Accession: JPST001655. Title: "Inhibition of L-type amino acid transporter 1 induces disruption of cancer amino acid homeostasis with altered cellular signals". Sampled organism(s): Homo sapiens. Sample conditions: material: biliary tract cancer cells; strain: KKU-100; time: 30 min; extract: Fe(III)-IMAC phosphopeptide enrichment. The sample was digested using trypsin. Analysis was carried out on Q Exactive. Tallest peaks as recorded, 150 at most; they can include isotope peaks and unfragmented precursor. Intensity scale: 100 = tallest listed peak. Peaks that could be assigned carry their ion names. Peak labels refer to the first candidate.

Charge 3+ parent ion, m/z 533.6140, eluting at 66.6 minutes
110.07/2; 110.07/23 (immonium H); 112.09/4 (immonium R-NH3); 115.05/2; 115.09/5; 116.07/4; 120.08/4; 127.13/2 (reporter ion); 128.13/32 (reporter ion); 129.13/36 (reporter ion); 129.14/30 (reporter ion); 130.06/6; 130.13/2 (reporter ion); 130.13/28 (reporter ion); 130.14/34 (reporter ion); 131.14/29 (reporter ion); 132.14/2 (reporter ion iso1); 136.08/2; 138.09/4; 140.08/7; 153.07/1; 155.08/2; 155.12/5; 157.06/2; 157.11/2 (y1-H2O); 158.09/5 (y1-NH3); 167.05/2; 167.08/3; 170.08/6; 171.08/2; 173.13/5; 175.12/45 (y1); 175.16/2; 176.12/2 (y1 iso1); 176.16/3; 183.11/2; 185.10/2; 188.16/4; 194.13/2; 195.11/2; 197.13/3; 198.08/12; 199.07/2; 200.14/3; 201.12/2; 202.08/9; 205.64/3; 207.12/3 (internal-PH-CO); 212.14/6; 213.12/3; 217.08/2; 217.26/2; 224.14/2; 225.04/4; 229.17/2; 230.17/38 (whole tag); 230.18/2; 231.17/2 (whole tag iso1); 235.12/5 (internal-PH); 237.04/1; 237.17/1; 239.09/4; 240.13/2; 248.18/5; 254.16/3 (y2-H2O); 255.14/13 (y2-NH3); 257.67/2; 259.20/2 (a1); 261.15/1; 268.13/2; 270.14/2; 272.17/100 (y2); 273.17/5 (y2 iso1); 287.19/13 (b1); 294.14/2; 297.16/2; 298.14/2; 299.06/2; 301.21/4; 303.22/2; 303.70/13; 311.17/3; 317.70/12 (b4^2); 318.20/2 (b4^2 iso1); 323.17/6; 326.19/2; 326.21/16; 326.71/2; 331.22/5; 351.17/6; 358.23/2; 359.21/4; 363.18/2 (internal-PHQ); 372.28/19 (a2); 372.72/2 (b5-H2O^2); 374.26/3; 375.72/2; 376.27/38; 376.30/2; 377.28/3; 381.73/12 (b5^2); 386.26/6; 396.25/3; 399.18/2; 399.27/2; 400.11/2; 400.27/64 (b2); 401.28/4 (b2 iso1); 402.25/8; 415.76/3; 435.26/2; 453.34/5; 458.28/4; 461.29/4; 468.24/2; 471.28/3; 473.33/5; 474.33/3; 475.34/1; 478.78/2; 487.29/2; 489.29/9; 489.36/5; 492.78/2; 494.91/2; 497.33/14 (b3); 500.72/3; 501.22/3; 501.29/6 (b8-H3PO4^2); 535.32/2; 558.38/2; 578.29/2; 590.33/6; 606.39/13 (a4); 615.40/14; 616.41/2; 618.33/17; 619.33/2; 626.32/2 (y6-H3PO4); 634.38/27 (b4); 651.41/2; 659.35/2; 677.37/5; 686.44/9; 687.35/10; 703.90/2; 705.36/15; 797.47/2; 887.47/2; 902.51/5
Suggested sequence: [+229.1629]-GLPHQLS[+79.9663]GLDPR (near certain)
Calculated monoisotopic mass: 1597.8180 Da; Mass error: +1.3 ppm; Matched intensity: 58%; Backbone bonds with an ion: 7 of 11; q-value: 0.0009; Source protein: Transcription factor AP-2-alpha (TFAP2A, P05549); Protein positions: 113-124; Measured neutral mass: 1597.820 Da